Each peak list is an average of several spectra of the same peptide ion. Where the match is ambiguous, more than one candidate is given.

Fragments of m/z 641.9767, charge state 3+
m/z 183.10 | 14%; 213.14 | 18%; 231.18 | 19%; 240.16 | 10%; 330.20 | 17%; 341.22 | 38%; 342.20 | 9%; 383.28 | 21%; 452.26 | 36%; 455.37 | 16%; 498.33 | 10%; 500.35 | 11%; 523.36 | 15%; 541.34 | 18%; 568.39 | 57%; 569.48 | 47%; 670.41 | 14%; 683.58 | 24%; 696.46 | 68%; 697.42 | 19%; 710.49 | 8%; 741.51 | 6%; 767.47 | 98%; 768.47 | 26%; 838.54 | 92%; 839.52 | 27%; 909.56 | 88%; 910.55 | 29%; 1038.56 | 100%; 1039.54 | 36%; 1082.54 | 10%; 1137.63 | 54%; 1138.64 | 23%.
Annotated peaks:
* 383.28 = y3+ +AHR
* 568.39 = y5+ +AN
* 696.46 = y6+ +Q
* 767.47 = y7+ +A
* 838.54 = y8+ +A
* 909.56 = y9+ +A
* 455.37 = y9++
* 1038.56 = y10+ +E
* 1137.63 = y11+ +V
* 683.58 = y13++ +EV
* 240.16 = b3-H2O+
* 341.22 = b4-H2O+
* 541.34 = b6-H2O+
* 697.42 = y6+ isotope
* 768.47 = y7+ isotope
* 839.52 = y8+ isotope
* 910.55 = y9+ isotope
* 1039.54 = y10+ isotope
* 1138.64 = y11+ isotope
Matches: {"EGATEAEVVEAAAQANAHR": "99%"}
Molecular formula: C78H126N26O31 | Calculated mass: 1922.9082 Da | Bond coverage: 9 of 18

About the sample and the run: Sample source (organism): Zea mays. Fragmentation technique: HCD. The fragment scans are low resolution (about ±0.5 m/z).